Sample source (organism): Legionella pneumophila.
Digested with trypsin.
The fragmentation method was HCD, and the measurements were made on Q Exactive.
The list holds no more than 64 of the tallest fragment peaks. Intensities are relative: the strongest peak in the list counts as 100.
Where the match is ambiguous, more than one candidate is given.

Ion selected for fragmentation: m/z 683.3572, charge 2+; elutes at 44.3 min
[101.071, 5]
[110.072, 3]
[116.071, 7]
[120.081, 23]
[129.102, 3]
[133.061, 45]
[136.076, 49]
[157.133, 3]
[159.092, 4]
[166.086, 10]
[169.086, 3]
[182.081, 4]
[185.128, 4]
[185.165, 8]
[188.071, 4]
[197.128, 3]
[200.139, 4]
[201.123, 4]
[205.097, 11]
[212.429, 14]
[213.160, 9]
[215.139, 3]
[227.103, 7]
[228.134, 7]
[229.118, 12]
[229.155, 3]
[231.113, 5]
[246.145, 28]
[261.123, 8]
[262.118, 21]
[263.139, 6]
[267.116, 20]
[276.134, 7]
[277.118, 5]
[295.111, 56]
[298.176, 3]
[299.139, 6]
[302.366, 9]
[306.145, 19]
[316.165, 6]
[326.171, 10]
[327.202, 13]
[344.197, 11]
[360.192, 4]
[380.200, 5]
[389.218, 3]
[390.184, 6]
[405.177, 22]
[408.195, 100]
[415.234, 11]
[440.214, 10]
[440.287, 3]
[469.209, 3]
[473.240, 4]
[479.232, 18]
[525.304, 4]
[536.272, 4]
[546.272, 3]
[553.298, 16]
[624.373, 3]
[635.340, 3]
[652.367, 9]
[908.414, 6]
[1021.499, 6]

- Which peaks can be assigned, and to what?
  y1 +N at 133.061, y2 +L at 246.145, b3 +AAY at 306.145, b4 +Y at 469.209, b8 at 908.414, b9 +L at 1021.499, y2-H2O at 228.134, y2-NH3 at 229.118, y3-H2O at 327.202, y4-H2O at 440.287, internal PEV at 326.171, internal PEVN at 440.214, internal PEVNL at 553.298, internal PEVNLV at 652.367, immonium Y at 136.076

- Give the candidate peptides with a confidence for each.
  AAYYPEVNLVLN
Confidence: 0.99